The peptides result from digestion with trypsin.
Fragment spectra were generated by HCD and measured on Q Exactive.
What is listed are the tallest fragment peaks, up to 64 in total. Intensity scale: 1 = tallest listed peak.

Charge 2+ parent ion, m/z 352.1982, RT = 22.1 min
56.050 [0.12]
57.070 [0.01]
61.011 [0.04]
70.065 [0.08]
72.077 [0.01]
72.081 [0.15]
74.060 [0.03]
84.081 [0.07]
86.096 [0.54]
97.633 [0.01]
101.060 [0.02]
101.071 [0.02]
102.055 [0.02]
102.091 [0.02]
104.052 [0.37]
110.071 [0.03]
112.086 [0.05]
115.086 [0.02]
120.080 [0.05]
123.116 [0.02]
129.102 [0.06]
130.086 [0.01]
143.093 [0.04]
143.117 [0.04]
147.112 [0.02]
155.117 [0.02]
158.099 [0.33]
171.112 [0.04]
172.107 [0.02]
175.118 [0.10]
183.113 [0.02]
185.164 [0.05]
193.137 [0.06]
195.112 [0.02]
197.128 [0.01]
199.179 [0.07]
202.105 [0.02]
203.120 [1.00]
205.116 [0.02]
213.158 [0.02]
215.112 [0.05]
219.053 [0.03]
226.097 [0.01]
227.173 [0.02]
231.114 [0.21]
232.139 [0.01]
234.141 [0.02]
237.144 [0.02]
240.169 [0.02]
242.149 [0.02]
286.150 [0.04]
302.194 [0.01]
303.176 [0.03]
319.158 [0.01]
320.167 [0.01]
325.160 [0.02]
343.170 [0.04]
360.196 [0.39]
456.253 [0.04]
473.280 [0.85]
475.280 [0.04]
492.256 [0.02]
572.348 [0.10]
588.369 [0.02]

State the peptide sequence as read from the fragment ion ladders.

Converting the precursor at m/z 352.1982 (2+) to neutral mass gives 702.382 Da.

y ions read from the C-terminal end; the starting point is water plus a proton (19.018):
y1 175.118: +156.100 = R
y2 232.139: +57.021 = G
y3 303.176: +71.037 = A
y4 360.196: +57.020 = G
y5 473.280: +113.084 = L/I
y6 572.348: +99.068 = V
Subtracting the last y ion from MH+: 131.04 = M

The peptide comes out as MVLGAGR, calculated mass 702.385 Da. Telling L from I takes more than these masses.

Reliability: 99%
What each peak is: {"imm. V": 72.081, "imm. L/I": 86.096, "imm. M": 104.052, "imm. R-NH3": 112.086, "int(LG-CO)": 143.117, "int(LG)": 171.112, "y_1": 175.118, "int(VL-CO)": 185.164, "a_2": 203.120, "int(VL)": 213.158, "y_2-NH3": 215.112, "b_2": 231.114, "y_2": 232.139, "y_5++": 237.144, "int(LGA)": 242.149, "y_3-NH3": 286.150, "y_3": 303.176, "y_4-NH3": 343.170, "y_4": 360.196, "y_5-NH3": 456.253, "y_5": 473.280, "y_6": 572.348}